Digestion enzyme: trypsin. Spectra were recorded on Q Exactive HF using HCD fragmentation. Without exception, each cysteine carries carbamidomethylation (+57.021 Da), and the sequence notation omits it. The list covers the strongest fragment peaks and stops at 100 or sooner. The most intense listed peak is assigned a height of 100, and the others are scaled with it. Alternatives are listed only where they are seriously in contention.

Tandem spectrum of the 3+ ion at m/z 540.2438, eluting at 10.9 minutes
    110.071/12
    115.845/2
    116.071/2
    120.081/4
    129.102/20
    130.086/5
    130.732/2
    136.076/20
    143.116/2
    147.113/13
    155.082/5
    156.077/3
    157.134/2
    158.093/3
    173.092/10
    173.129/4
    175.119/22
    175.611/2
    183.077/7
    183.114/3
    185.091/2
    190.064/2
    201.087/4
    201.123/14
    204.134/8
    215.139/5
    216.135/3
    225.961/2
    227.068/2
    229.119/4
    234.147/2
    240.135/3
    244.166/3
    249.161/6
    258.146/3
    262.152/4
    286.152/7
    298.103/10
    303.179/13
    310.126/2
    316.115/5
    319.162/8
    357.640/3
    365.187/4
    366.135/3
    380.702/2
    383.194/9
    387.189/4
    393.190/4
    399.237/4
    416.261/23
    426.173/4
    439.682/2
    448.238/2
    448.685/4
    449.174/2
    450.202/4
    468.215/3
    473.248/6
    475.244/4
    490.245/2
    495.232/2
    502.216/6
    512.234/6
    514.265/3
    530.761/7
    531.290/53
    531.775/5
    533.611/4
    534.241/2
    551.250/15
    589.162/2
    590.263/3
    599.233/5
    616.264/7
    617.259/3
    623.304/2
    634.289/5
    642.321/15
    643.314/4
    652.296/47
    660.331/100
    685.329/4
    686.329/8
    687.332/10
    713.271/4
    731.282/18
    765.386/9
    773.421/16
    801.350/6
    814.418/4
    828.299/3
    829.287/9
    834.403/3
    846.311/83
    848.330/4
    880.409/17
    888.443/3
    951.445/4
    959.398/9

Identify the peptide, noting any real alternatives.
KEEDNDDIEDLQR [0.99]

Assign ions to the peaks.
{"y1-NH3": 158.09, "y1": 175.12, "b3-H2O^2": 185.09, "internal DI-CO": 201.12, "internal DI": 229.12, "b2-H2O": 240.14, "b2": 258.15, "y2-NH3": 286.15, "y2": 303.18, "b3": 387.19, "y3-NH3": 399.24, "y3": 416.26, "b4": 502.22, "y4-NH3": 514.27, "y4": 531.29, "parent-H2O^3": 534.24, "b5-NH3": 599.23, "b5": 616.26, "y5-H2O": 642.32, "y5": 660.33, "b6-H2O": 713.27, "b6": 731.28, "y6": 773.42, "b7-H2O": 828.30, "b7-NH3": 829.29, "b7": 846.31, "y7": 888.44, "b8": 959.40}
Another precursor seems to contribute: EADITTMDGK (2+), giving y1 147.11, b2 201.09, y2 204.13, b3 316.12, y3 319.16, y4 450.20, y5 551.25, y6 652.30, y7 765.39, y8 880.41, y9 951.45